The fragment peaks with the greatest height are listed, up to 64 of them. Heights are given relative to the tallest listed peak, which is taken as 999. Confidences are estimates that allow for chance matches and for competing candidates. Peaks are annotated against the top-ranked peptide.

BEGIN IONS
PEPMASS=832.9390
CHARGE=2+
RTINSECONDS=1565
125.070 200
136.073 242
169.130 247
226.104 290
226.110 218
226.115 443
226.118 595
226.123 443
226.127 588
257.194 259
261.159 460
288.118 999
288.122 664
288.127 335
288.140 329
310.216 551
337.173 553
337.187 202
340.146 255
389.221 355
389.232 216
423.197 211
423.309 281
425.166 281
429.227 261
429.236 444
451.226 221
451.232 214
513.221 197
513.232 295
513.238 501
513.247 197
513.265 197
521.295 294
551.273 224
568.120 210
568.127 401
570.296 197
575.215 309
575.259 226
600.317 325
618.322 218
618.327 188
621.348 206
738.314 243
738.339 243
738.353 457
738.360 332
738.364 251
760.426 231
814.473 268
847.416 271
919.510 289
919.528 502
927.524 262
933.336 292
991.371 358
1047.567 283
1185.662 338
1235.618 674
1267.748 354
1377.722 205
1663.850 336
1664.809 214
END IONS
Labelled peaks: 288.118: y(3) +PDG, 513.232: y(5) +PQ, 738.339: y(7) +PQ, 1047.567: y(10) +PVI, 261.159: b(2) +LF, 389.221: b(3) +Q, 618.327: b(5) +TQ, 927.524: b(8) +PVI, 1377.722: b(12), 600.317: b(5)-H2O
ID: LFQTQPVIPQPQPDG, almost certain
Chemical formula: C76H117N19O23; Calculated mass: 1663.8570 Da; Mass error: +3.9 ppm; Share of listed intensity explained: 17%; Bonds covered: 6 of 14; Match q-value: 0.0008; Protein: Alpha-2-HS-glycoprotein (AHSG, P12763); Location: 250-264; Species: Bos taurus; Neutral mass: 1663.863 Da; Order taken from the database: L1-F2, T4-Q5, P6-I8, P9-Q10, P11-Q12, P13-G15

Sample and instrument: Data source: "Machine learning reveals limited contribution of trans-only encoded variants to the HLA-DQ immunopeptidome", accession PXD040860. Organism(s): Homo sapiens. Conditions of this sample: run type: fraction series; strain: IHW09031; material: HLA-homozygous B lymphoblastoid cells; medium: RPMI with 15% fetal bovine serum and sodium pyruvate; extract: HLA-DQ-bound peptides (SPVL3 antibody affinity eluate); fraction: RP-HPLC fraction 21. The workflow contained no protease digestion step. Acquired on TripleTOF 5600.